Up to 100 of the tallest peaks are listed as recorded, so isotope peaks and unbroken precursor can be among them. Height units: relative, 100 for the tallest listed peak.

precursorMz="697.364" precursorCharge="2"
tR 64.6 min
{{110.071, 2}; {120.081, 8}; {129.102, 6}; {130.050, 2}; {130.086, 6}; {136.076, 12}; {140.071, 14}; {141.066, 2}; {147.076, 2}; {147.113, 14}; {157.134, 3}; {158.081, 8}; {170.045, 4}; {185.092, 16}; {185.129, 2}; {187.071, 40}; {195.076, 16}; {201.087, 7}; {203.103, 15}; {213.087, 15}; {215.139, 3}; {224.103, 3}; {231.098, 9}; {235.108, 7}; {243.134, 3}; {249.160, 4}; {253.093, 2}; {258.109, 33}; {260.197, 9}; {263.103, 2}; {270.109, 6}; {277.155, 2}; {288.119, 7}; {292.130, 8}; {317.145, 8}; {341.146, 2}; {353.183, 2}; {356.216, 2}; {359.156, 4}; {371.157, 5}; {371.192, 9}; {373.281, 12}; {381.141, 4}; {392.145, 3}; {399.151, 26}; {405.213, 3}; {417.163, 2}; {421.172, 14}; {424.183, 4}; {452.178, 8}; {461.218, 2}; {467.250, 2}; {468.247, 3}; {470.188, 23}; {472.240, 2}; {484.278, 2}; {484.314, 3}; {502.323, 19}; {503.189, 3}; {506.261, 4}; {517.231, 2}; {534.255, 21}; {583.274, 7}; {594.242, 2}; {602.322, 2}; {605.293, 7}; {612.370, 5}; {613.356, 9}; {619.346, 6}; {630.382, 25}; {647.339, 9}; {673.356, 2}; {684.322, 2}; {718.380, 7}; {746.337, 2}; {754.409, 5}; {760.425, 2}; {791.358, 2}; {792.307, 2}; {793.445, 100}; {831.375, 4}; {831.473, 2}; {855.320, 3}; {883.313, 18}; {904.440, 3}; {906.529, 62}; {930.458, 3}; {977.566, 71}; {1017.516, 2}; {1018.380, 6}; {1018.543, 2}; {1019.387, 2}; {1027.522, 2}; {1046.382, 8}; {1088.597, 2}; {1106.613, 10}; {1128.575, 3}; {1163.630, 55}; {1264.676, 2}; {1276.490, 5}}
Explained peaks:
| m/z | ion |
|---|---|
| 147.11 | y1 +K |
| 260.20 | y2 +L |
| 373.28 | y3 +L |
| 502.32 | y4 +E |
| 630.38 | y5 +Q |
| 793.45 | y6 +Y |
| 906.53 | y7 +L |
| 977.57 | y8 +A |
| 1106.61 | y9 +E |
| 1163.63 | y10 +G |
| 1264.68 | y11 +T |
| 231.10 | b2 +ET |
| 288.12 | b3 +G |
| 417.16 | b4 +E |
| 129.10 | y1-H2O |
| 130.09 | y1-NH3 |
| 484.31 | y4-H2O |
| 612.37 | y5-H2O |
| 613.36 | y5-NH3 |
| 1088.60 | y9-H2O |
| 213.09 | b2-H2O |
| 270.11 | b3-H2O |
| 399.15 | b4-H2O |
| 470.19 | b5-H2O |
| 583.27 | b6-H2O |
| 746.34 | b7-H2O |
| 203.10 | a2 |
| 157.13 | AL-CO internal |
| 185.13 | AL internal |
| 187.07 | GE internal |
| 201.09 | EA internal |
| 215.14 | EL-CO internal |
| 243.13 | EL internal |
| 249.16 | LY-CO internal |
| 258.11 | QE internal |
| 277.16 | LY internal |
| 292.13 | YQ internal |
| 353.18 | QEL-H2O internal |
| 356.22 | ELL internal |
| 359.16 | TGEA internal |
| 371.19 | QEL internal |
| 405.21 | LYQ internal |
| 421.17 | YQE internal |
| 484.28 | QELL internal |
| 534.26 | LYQE internal |
| 136.08 | imm Y |
ID: ETGEALYQELLK (prob. 0.99)
Modified residues: none; Formula: C62H100N14O22; Matched intensity: 74%; Bond coverage: 11 of 11; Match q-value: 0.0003; Order taken from the database: none

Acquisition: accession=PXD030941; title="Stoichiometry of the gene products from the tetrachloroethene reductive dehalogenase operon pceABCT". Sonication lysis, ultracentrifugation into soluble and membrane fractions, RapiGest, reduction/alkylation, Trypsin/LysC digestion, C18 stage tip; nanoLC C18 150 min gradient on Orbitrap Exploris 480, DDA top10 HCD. For digestion, trypsin was used. Spectrometer: Orbitrap Exploris 480.